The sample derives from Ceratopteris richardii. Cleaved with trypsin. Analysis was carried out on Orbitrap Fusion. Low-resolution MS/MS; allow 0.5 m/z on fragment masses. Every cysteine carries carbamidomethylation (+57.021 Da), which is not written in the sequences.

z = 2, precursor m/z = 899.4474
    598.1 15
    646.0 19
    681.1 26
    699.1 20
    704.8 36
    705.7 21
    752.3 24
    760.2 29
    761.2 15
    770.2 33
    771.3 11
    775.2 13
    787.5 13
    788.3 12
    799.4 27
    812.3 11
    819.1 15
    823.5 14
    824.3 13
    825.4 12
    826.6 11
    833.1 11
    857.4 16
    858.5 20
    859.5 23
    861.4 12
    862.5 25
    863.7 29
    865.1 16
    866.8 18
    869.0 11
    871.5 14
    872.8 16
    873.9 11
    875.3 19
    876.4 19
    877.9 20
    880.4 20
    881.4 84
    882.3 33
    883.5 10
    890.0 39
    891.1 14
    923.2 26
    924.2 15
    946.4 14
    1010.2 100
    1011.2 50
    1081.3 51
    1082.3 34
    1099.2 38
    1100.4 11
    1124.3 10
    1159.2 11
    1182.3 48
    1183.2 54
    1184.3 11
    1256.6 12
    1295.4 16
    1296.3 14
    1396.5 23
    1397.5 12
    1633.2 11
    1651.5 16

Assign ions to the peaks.
  646.0 y6
  760.2 y7
  923.2 y8
  1010.2 y9
  1081.3 y10
  1182.3 y11
  1295.4 y12
  1396.5 y13
  863.7 y17^2
  875.3 b10
  1651.5 b17
  598.1 b7-H2O
  770.2 b9-H2O
  890.0 prec-H2O^2
  761.2 y7+i
  771.3 b9-H2O+i
  924.2 y8+i
  1011.2 y9+i
  1082.3 y10+i
  1296.3 y12+i
  1397.5 y13+i

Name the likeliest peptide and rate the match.
1. AATSATLTASYNDLDGVK (prob. 99%)